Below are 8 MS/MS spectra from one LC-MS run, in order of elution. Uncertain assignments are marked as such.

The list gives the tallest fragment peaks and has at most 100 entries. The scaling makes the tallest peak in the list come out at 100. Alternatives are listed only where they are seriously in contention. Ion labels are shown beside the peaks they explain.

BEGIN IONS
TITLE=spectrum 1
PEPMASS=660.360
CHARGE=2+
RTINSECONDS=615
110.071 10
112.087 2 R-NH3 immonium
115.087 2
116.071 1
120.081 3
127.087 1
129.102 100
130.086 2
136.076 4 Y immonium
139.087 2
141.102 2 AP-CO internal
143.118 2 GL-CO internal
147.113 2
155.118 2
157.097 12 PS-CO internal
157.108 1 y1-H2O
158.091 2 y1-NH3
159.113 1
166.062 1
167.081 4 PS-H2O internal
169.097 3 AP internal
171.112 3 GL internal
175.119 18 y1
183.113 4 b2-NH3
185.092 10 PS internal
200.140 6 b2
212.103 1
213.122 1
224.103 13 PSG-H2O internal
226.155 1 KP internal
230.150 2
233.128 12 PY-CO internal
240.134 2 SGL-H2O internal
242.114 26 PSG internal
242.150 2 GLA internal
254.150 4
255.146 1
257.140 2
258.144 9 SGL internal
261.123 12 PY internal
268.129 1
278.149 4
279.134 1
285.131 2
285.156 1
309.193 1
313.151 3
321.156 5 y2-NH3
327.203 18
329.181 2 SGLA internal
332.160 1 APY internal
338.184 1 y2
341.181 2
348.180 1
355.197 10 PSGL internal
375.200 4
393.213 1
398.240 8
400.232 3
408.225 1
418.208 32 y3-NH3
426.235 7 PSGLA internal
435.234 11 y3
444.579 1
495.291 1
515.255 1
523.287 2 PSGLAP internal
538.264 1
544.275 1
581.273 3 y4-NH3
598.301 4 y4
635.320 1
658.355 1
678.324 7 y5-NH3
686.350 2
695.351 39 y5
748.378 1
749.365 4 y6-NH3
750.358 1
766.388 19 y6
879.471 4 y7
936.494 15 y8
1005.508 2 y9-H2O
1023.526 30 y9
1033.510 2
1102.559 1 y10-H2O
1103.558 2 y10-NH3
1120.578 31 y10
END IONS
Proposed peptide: AKPSGLAPYPYR, 0.99

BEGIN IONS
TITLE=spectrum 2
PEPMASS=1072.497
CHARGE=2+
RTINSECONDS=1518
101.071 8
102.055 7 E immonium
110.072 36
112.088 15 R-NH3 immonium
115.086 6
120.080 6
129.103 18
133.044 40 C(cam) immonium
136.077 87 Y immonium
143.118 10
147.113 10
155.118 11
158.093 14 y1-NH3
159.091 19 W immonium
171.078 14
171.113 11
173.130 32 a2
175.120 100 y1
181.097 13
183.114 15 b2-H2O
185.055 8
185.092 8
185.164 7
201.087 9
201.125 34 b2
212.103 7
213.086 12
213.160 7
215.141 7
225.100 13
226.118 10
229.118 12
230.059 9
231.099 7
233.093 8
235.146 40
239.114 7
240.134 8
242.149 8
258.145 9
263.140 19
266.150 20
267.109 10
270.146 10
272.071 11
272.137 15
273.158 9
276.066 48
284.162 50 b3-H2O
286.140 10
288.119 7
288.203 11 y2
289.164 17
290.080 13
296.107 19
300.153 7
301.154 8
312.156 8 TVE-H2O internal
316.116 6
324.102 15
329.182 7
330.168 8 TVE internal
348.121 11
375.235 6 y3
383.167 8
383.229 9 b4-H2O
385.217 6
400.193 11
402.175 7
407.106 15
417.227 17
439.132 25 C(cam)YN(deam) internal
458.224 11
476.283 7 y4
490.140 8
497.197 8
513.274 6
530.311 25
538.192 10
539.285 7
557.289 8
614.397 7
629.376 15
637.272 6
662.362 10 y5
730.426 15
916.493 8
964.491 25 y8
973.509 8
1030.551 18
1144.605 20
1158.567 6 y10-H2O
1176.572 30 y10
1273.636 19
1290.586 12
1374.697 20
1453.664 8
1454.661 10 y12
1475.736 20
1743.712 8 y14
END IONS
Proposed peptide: LSTVEC(cam)YN(deam)PDSNTWTSIR, 0.75; else LSTVEC(cam)YNPDSNTWTSIR isolated at M+1, 0.15
The extra dalton could be deamidation or an isotope peak.

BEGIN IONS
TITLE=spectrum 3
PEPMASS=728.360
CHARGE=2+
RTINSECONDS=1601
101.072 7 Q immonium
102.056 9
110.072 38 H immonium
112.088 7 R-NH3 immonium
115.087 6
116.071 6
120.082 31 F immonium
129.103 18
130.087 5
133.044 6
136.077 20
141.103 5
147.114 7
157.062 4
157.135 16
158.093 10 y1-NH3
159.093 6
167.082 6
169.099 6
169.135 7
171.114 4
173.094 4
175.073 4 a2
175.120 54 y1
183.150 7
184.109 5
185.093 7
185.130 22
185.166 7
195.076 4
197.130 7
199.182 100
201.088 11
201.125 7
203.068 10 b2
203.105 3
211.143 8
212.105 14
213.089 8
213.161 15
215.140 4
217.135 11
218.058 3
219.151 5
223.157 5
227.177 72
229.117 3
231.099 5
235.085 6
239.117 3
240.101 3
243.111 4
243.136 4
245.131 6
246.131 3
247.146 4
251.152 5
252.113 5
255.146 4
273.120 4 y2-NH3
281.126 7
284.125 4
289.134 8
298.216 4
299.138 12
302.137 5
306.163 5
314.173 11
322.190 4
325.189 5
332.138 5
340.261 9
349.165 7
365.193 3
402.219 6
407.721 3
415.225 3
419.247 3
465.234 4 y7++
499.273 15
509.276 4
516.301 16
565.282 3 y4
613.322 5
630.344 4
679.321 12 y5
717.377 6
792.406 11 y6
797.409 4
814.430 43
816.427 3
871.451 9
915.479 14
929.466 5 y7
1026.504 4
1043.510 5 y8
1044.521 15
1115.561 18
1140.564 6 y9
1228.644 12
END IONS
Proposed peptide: SDLPNHLNQFDR, 0.99

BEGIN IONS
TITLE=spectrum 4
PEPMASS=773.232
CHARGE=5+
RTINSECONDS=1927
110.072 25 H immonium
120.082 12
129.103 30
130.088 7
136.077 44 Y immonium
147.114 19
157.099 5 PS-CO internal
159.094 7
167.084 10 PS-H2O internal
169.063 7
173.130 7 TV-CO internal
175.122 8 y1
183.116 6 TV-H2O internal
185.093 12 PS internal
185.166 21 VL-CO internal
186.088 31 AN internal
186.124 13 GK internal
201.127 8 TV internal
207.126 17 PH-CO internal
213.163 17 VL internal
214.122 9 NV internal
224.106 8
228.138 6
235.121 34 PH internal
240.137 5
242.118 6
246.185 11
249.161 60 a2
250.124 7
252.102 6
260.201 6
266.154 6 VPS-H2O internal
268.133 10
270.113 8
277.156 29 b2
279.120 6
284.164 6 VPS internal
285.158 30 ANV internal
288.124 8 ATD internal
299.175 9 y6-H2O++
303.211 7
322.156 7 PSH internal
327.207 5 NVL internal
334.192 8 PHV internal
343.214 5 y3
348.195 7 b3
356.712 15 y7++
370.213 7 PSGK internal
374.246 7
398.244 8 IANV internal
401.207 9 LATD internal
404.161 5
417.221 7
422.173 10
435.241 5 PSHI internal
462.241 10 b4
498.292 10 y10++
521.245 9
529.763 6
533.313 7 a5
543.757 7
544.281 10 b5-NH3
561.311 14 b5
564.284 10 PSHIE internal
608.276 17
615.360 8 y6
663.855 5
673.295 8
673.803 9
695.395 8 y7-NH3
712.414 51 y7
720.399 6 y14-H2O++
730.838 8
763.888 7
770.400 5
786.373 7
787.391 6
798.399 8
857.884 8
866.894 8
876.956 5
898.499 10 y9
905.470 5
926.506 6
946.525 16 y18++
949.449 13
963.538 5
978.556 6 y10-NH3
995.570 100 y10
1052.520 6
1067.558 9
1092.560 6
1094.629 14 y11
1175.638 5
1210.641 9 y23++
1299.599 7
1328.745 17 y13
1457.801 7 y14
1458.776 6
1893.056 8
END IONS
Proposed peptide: YIANVLVN(deam)GPSTVLATDLKPSHIEPHVPSVPSGKPAR, 0.55; else YIANVLVNGPSTVLATDLKPSHIEPHVPSVPSGKPAR isolated at M+1, 0.30
The extra dalton could be deamidation or an isotope peak.

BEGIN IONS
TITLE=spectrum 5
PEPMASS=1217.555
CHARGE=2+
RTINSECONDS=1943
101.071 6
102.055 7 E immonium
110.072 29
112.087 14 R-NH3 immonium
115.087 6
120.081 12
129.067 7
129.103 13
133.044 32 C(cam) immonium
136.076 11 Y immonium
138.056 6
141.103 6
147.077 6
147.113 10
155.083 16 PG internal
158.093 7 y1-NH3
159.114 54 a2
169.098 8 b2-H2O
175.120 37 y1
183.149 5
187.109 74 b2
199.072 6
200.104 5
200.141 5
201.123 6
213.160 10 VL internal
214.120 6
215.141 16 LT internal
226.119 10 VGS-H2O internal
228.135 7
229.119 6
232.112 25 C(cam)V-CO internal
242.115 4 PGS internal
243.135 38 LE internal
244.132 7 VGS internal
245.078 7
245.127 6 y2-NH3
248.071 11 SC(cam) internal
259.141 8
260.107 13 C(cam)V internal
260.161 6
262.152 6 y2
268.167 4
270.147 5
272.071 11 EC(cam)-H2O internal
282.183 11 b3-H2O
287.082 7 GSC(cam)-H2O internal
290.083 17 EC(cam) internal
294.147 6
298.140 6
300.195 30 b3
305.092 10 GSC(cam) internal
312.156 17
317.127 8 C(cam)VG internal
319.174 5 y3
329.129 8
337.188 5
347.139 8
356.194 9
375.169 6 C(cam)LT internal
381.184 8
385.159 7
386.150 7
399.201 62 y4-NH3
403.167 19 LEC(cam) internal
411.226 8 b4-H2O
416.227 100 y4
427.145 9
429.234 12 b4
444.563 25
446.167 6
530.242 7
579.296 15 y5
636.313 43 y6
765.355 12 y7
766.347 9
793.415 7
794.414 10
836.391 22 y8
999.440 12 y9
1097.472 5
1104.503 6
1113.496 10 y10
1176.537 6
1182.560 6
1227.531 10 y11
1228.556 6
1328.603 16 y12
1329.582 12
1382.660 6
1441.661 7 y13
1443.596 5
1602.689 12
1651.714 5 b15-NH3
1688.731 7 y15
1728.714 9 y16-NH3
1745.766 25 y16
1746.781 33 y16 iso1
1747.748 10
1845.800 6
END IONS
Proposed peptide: SVLEC(cam)VGSC(cam)LTNNYAEGYPGSR isolated at M+1, 0.99

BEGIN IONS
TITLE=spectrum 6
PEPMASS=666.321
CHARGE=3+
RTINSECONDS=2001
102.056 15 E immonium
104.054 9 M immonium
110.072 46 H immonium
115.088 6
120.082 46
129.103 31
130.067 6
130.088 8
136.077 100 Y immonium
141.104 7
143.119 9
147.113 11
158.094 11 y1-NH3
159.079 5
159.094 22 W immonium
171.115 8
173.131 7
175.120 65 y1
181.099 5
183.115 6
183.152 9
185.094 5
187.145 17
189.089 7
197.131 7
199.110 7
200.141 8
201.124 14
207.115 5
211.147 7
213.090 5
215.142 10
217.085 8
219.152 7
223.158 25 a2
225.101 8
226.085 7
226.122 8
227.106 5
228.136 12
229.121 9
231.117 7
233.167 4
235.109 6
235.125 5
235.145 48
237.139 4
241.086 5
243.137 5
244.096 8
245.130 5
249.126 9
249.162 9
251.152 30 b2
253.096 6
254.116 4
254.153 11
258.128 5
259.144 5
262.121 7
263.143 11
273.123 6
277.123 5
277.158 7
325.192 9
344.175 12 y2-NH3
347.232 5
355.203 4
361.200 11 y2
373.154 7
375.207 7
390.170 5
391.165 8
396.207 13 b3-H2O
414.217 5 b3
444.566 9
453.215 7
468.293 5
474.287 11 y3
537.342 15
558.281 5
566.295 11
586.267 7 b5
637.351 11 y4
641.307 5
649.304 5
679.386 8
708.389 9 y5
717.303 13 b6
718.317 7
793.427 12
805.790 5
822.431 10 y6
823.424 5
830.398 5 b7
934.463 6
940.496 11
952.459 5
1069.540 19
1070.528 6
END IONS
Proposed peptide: HLYN(deam)GMLSEENAYLWR, 0.95

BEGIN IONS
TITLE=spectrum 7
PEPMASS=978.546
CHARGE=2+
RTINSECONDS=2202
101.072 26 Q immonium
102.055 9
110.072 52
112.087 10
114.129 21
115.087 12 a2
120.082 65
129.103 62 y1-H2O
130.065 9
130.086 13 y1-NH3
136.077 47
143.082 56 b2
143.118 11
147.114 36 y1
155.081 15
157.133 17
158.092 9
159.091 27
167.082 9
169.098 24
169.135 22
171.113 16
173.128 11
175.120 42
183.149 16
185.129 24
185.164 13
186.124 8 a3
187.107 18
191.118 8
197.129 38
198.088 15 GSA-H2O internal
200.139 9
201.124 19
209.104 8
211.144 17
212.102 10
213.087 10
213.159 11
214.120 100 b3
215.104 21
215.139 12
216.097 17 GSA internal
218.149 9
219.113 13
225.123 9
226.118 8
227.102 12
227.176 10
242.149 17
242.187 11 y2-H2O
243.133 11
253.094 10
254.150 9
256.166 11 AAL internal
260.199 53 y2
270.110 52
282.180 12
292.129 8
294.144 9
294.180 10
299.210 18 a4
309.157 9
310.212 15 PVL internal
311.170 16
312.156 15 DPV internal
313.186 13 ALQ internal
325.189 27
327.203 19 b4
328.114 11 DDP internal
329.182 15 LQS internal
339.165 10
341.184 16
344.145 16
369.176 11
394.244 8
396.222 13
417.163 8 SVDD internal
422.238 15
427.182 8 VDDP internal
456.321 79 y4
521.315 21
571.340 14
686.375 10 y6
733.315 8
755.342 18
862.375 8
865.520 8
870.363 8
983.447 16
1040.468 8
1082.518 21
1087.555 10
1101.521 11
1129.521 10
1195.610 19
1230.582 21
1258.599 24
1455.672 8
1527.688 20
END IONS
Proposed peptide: AAALQSLLTGSASVDDPVLK, 0.85; else none of these, 0.15

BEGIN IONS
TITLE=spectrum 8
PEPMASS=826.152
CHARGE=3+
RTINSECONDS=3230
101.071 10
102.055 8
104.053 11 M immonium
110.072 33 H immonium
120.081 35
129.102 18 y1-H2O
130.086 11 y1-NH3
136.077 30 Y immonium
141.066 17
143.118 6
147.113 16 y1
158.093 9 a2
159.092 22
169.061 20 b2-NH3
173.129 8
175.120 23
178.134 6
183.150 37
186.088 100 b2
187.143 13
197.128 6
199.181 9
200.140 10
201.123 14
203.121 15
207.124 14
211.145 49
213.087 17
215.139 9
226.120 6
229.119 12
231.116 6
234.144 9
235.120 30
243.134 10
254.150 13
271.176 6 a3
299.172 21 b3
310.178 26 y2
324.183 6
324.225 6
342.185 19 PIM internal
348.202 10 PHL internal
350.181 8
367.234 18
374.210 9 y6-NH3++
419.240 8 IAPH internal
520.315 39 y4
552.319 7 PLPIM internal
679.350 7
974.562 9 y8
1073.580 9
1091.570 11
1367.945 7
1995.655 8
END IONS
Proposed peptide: ANLIDIAPHLAYPLPIMLPIYK, 0.90

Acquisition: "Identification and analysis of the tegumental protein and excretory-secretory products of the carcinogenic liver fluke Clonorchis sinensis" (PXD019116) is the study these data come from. Species in the dataset: Rattus norvegicus and Clonorchis sinensis. Experimental condition: time: adult stage. Digest: trypsin. Acquisition was done on LTQ Orbitrap Elite.